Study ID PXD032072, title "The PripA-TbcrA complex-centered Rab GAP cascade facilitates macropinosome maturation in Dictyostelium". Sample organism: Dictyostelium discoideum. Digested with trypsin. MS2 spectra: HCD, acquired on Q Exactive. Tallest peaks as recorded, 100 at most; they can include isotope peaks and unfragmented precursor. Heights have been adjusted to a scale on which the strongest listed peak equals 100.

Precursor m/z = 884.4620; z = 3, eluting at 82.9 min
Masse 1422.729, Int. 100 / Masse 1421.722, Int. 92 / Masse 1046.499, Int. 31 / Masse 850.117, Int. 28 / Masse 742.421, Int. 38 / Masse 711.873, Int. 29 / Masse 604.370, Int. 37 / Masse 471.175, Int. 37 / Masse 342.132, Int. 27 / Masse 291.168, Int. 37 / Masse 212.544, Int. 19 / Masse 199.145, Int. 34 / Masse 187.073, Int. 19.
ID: VVFGPELVM(ox)LEPDEEFTVLSLSGK - 0.60
Fragment assignments:
199.145 b2+
291.168 y3+
342.132 int. EPD
471.175 int. EPDE
604.370 y6+
742.421 b7+
1421.722 y13+
1422.729 y13+ isotope